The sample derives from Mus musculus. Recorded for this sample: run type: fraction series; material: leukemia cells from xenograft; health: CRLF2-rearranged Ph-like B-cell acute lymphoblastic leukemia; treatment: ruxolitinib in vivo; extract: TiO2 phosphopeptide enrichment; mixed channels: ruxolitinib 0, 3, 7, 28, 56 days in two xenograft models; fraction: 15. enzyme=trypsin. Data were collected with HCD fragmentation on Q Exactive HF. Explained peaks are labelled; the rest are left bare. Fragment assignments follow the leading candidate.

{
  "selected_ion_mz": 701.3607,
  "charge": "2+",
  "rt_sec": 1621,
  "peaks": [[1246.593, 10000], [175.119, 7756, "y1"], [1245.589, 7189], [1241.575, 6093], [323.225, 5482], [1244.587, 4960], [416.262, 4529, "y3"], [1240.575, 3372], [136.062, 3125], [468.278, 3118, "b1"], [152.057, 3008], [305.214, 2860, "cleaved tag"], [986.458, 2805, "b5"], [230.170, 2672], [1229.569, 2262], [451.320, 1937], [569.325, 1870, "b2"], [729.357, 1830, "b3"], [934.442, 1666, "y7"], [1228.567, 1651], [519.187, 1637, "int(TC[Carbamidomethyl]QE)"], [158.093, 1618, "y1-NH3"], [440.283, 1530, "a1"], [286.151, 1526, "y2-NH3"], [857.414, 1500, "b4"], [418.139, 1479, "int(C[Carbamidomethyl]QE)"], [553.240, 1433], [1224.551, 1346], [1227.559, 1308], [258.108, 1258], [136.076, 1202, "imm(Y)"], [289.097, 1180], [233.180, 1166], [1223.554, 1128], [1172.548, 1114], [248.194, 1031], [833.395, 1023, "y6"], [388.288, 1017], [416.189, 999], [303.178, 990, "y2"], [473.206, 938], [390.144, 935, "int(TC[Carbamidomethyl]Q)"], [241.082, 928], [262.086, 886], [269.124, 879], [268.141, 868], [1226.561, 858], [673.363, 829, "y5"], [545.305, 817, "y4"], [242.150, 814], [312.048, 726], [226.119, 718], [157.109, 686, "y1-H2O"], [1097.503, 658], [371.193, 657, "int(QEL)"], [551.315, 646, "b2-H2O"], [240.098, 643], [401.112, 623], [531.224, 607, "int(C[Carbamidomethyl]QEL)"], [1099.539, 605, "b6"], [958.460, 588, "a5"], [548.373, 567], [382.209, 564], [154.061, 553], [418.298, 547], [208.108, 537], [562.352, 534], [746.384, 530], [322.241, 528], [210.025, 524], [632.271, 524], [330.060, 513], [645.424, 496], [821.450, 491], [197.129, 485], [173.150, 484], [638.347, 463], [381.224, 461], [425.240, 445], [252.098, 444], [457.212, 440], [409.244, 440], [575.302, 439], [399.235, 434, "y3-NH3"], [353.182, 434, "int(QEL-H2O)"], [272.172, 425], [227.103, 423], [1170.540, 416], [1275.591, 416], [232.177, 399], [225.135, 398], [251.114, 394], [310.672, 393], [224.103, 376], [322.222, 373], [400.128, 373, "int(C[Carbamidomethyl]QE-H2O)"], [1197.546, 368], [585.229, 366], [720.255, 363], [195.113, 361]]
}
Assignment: [TMTpro]-YTC[Carbamidomethyl]QELQR [99%]
Elemental formula: C53[13C]7H97N15[15N]2O19S
Share of listed intensity explained: 34%
Bond coverage: 7 of 7
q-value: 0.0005
Precursor neutral mass: 1400.707 Da